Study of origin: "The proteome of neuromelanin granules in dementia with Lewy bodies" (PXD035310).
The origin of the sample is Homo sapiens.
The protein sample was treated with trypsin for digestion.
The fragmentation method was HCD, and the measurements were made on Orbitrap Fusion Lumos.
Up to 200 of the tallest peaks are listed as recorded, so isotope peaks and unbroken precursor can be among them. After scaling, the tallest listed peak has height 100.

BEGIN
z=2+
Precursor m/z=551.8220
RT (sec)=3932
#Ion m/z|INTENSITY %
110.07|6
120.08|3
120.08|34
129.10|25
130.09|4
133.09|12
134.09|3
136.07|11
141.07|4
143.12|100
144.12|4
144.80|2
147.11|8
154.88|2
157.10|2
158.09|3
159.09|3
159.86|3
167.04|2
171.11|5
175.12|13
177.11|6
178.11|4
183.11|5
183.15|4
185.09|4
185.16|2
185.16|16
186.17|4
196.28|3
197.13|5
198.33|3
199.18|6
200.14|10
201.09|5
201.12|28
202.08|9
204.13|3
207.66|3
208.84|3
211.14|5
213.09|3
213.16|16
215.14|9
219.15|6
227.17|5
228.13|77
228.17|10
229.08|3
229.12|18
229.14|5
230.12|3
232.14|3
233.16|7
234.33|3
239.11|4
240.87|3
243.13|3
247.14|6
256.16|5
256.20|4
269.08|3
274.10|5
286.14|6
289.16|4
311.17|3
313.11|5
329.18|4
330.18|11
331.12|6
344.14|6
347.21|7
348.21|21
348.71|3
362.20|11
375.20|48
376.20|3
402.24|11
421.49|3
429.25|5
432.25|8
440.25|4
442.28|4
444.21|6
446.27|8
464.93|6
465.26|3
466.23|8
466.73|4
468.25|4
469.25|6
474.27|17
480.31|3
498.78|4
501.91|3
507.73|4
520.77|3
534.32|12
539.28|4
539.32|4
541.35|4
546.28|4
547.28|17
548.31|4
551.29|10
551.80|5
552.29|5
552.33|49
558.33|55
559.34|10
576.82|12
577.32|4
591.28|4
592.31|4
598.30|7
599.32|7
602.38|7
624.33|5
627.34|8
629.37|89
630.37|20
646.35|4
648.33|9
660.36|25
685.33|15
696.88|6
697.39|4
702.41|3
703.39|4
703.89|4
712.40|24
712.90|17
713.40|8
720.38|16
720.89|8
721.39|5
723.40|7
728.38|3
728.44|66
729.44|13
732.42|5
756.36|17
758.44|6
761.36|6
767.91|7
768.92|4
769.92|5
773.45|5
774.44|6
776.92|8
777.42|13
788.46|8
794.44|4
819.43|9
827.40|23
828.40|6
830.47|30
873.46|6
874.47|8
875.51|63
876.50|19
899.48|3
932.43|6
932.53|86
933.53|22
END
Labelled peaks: [(175.12, "y(1)+"), (289.16, "y(2)+"), (402.24, "y(3)+"), (558.33, "y(5)+"), (629.37, "y(6)+"), (728.44, "y(7)+"), (875.51, "y(8)+"), (932.53, "y(9)+"), (171.11, "b(1)+"), (228.13, "b(2)+"), (375.20, "b(3)+"), (474.27, "b(4)+"), (158.09, "y(1)-NH3+"), (143.12, "a(1)+"), (200.14, "a(2)+"), (347.21, "a(3)+"), (446.27, "a(4)+"), (129.10, "int(GV-CO)"), (157.10, "int(GV)"), (185.16, "int(VI-CO)"), (213.16, "int(VI)"), (219.15, "int(FV-CO)"), (247.14, "int(FV)"), (120.08, "Imm-F"), (144.12, "a(1)+ isotope"), (186.17, "int(VI-CO) isotope"), (376.20, "b(3)+ isotope"), (559.34, "y(5)+ isotope"), (630.37, "y(6)+ isotope"), (729.44, "y(7)+ isotope"), (876.50, "y(8)+ isotope"), (933.53, "y(9)+ isotope")]
Proposed peptide: [+57.0215]-LGFVAGVINR
Confidence: high
Calculated mass: 1101.6295 Da | Intensity explained: 48% | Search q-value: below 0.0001 | Protein match: V-type proton ATPase 116 kDa subunit a 1 (ATP6V0A1, Q93050) | Protein positions: 168-177 | Protein's organism: Homo sapiens | Measured neutral mass: 1101.629 Da